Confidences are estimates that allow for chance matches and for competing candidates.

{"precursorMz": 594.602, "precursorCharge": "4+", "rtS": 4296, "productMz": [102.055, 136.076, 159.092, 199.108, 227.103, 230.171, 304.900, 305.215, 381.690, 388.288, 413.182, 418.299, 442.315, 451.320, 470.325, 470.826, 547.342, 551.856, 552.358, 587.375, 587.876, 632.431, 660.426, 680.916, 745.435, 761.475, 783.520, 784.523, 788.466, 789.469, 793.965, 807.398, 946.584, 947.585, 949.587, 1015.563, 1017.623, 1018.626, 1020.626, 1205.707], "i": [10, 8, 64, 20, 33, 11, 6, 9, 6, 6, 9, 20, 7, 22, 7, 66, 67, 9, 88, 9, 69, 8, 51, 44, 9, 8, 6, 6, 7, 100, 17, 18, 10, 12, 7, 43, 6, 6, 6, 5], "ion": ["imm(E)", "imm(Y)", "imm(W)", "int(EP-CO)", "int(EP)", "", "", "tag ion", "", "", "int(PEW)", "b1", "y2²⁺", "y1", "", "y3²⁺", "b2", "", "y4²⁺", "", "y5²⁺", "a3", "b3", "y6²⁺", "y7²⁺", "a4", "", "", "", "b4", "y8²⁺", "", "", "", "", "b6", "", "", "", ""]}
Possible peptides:
1. [TMTpro]-LEIEPEWAYGK[TMTpro]K[TMTpro]: almost certain
PTMs: a TMTpro tag on the N-terminus, a TMTpro tag on K11 and a TMTpro tag on K12 | Calculated monoisotopic mass: 2374.3718 Da | Intensity explained: 84% | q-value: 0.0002 | Precursor neutral mass: 2374.379 Da | Order not shown by the fragments: none

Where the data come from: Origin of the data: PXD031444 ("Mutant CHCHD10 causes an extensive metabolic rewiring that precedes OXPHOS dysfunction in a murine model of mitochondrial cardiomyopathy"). organism=Mus musculus. Recorded for this sample: material: heart. Proteins were digested with trypsin. Instrument used: Orbitrap Fusion Lumos. Fragmentation used: HCD.